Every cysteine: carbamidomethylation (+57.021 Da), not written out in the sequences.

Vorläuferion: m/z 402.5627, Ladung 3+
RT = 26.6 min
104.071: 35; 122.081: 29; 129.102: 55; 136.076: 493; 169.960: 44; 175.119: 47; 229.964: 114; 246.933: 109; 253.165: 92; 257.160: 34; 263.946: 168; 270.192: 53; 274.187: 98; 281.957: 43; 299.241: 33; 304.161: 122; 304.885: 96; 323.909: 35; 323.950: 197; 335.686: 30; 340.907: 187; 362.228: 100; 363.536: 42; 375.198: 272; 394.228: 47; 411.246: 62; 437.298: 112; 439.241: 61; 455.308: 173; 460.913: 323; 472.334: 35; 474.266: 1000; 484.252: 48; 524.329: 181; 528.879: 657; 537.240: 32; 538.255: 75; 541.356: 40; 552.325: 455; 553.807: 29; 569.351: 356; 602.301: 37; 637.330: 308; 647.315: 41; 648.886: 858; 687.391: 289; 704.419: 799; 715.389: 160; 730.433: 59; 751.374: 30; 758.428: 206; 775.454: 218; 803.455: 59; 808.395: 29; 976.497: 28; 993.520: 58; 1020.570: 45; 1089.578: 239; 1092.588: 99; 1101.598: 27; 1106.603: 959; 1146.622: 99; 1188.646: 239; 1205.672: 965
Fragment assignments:
mz,ion
474.266,y4
1205.672,prec
136.076,imm Y
552.325,b5-NH3
569.351,b5
637.330,y5
775.454,a7
455.308,b4
715.389,b6-NH3
437.298,b4-H2O
1092.588,y9
274.187,y2
253.165,b2-NH3
803.455,b7
270.192,b2
541.356,a5
257.160,y2-NH3
751.374,y6
808.395,y7
Assignment: LRKGNYAERV, probability 99%
PTMs: none; Error: -1.1 ppm; Matched intensity: 40%; Bonds covered: 8 of 9; Measured neutral mass: 1204.666 Da

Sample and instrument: This sample is of Homo sapiens origin. Immunopeptidomics of the Jurkat T-cell leukemia line, in which HLA class I peptides were isolated after cell lysis with different detergents at concentrations above or below their critical micelle concentration. The data serve to test a computational pipeline that refines peptide-spectrum assignment using the HLA allele binding specificities of the cell line. Conditions of this sample: strain: Jurkat; material: cells; health: T-cell acute lymphoblastic leukemia; treatment: lysis with sodium deoxycholate; dose: 0.25% (w/v); extract: HLA class I immunoprecipitation (W6/32); fraction: pooled odd fractions. No enzymatic digestion preceded the measurement of these peptides. Measured on Orbitrap Fusion Lumos.